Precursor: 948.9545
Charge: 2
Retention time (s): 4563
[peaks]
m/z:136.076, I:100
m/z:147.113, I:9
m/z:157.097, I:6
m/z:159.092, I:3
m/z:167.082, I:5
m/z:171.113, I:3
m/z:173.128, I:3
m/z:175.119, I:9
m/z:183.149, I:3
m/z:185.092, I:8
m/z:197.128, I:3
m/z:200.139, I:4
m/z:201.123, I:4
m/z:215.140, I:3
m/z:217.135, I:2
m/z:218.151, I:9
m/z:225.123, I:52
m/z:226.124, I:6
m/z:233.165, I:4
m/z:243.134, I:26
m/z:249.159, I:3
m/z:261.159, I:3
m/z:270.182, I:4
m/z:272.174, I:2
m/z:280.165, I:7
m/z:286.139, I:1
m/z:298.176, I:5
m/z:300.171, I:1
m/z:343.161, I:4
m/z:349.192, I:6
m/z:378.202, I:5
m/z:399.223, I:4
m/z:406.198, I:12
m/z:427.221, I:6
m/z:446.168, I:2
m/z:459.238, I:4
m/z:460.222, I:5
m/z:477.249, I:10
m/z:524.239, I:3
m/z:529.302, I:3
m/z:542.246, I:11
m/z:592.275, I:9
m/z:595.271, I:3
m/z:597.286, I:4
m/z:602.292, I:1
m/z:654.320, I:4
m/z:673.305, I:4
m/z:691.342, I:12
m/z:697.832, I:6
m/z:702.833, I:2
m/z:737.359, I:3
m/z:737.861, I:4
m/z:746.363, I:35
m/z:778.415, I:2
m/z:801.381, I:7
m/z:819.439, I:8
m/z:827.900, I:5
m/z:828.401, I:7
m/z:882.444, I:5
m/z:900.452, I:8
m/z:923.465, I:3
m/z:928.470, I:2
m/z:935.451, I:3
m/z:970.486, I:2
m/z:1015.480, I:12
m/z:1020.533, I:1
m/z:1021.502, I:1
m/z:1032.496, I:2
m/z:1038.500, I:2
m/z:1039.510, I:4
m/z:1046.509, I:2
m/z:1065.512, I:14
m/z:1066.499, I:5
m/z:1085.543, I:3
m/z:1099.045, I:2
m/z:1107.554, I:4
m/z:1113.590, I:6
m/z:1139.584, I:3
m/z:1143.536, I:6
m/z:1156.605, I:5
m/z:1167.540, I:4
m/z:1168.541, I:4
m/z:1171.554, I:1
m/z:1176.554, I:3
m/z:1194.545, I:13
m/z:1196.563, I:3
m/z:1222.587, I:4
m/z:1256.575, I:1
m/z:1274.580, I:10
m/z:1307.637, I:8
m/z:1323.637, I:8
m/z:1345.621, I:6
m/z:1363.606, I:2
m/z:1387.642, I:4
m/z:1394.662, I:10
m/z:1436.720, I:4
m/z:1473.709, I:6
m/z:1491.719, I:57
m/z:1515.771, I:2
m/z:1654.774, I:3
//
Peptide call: [+42.0106]-SLYPSLEDMKVDQMAK
Match confidence: almost certain, 99%
Formula: C82H133N19O28S2
Calculated mass: 1895.9009 Da
Precursor mass error: -3.4 ppm
Explained intensity: 71%
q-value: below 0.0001
Protein match: PDZ domain-containing protein (DPMN_083918, A0A9D3Y9V6)
Location: 2-17
Observed mass: 1895.894 Da
Order not fixed by the main ion series: S1-L2, D8-M9
Fragment matches: immonium Y at 136.076; y13 at 1491.719; b2-H2O at 225.123; y13++ at 746.363; b2 at 243.134; y9 at 1065.512; y10 at 1194.545; y6 at 691.342; b3 at 406.198; internal PSLED at 542.246; y4 at 477.249; y12 at 1394.662; y5 at 592.275; y1 at 147.113; y2 at 218.151; y7 at 819.439; internal PS at 185.092; y11 at 1307.637; internal PSL-H2O at 280.165; y14++ M+1 at 828.401; y12++ at 697.832; internal PS-CO at 157.097; internal PSLE at 427.221; y13-H2O at 1473.709; y3 at 349.192; y14++ at 827.900; internal PSL at 298.176; y4-NH3 at 460.222; internal PS-H2O at 167.082; a3 at 378.202; y11++ at 654.320; y4-H2O at 459.238; y13-NH3++ at 737.861; y2-NH3 at 201.123; y2-H2O at 200.139; internal VDQ at 343.161; a2 at 215.140; y13-H2O++ at 737.359; b10-NH3++ at 595.271; y14 at 1654.774; y10-H2O at 1176.554; internal DQMA at 446.168

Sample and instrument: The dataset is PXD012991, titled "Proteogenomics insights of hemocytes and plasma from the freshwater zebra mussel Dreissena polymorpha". Species of origin: Dreissena polymorpha. Digestion protease: trypsin. For these measurements the instrument was Q Exactive.